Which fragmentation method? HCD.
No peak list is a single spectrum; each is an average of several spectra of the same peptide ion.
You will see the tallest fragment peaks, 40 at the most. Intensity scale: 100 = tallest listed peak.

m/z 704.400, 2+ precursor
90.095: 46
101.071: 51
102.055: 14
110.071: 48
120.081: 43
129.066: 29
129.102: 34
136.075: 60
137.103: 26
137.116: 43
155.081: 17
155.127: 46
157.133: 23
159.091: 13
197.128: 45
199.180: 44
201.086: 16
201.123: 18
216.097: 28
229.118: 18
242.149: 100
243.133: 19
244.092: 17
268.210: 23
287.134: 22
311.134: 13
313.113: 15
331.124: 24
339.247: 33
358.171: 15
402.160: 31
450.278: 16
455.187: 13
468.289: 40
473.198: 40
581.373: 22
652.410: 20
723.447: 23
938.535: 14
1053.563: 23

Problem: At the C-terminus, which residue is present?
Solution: K = lysine.

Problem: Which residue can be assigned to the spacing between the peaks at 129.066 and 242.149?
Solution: Spacing 113.083 -> leucine or isoleucine (L/I), residue mass 113.084.

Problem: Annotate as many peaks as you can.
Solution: y1 at 155.127; y2 at 268.210; y3 at 339.247; y4 at 468.289; y5 at 581.373; y6 at 652.410; y7 at 723.447; y9 at 938.535; y10 at 1053.563; b2 at 129.066; b3 at 242.149; y1-H2O at 137.116; y4-H2O at 450.278; a2 at 101.071; internal SQA at 287.134; internal DSQ-H2O at 313.113; internal DSQ at 331.124; internal SQAA at 358.171; internal DSQA at 402.160; immonium E at 102.055

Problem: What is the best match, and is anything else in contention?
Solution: GALIDSQAAIEALK[Label:13C(6)15N(2)], 99%

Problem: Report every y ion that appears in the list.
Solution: y1, y2, y3, y4, y5, y6, y7, y9 and y10.